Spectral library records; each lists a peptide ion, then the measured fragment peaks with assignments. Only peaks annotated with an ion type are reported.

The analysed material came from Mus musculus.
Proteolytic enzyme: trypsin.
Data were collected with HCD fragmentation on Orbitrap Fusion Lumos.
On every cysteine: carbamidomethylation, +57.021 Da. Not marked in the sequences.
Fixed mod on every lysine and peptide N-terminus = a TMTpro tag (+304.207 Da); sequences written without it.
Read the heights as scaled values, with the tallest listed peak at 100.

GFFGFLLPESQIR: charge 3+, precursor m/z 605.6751
120.08 54 F immonium
158.09 6 y1-NH3+
175.12 15 y1+
177.10 3 int FG-CO
199.11 6 int PE-CO
205.10 3 int FG
216.10 3 int SQ
227.10 6 int PE
271.18 2 y2-NH3+
305.21 14 tag ion
314.13 2 int PES
362.24 4 b1+
365.20 15 y6++
421.74 2 y7++
442.19 5 int PESQ
503.29 19 y4+
509.30 12 b2+
555.28 3 int PESQI
614.33 3 y5-H2O+
632.34 14 y5+
656.37 10 b3+
711.38 3 y6-H2O+
712.36 4 y6-NH3+
713.39 62 b4+
729.39 100 y6+
832.47 22 a5+
842.47 16 y7+
860.46 62 b5+
945.55 4 a6+
955.55 4 y8+
973.55 16 b6+
1086.63 2 b7+
Est. probability: 99%

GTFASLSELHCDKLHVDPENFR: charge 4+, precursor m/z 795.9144
110.07 13 H immonium
120.08 7 F immonium
158.09 2 y1-NH3+
175.12 7 y1+
223.16 1 int LH-CO
227.10 1 int PE
234.12 2 int NF-CO
251.15 2 int LH
262.12 1 int NF
305.16 1 y2-NH3+
305.21 8 tag ion
322.19 2 y2+
341.15 4 int PEN
352.16 2 int HVD
362.24 2 b1+
413.12 2 int HCD
419.20 2 y3-NH3+
435.29 1 a2+
436.23 6 y3+
445.27 1 b2-H2O+
463.28 6 b2+
582.36 2 a3+
610.35 11 b3+
611.98 1 y12+++
644.31 2 y5-H2O+
645.30 5 y5-NH3+
653.39 2 a4+
657.66 1 y13+++
662.32 100 y5+
674.36 2 b10++
681.39 14 b4+
685.70 1 b13+++
740.43 1 a5+
750.41 11 b5-H2O+
768.42 16 b5+
777.35 6 y6+
779.93 3 y10++
811.89 2 b12++
821.45 1 int CDKL
837.45 1 y11++
863.49 1 b6-H2O+
876.42 4 y7+
881.51 4 b6+
917.46 1 y12++
917.97 2 y12++ M+1
950.52 2 b7-H2O+
968.54 3 b7+
985.99 2 y13++
986.49 2 y13++ M+1
996.45 1 y8-NH3+
1013.48 7 y8+
1079.57 3 b8-H2O+
1097.58 7 b8+
1126.56 3 y9+
1182.67 1 a9+
1210.66 5 b9+
Est. probability: 99%

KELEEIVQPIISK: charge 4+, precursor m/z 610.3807
183.15 17 int PI-CO
200.14 3 int VQ-CO
201.12 2 int IS
211.14 11 int PI
213.16 2 int IV
228.13 5 int VQ
305.21 8 tag ion
339.20 2 int QPI
433.78 6 b2++
451.32 18 y1+
486.31 4 y6-H2O++
490.33 6 b3++
538.35 38 y2+
546.34 2 b4-NH3++
554.85 14 b4++
619.37 100 b5++
651.43 31 y3+
666.90 1 b6-H2O++
675.91 64 b6++
716.43 2 b7-H2O++
725.44 35 b7++
764.52 4 y4+
789.47 22 b8++
861.57 15 y5+
Est. probability: 99%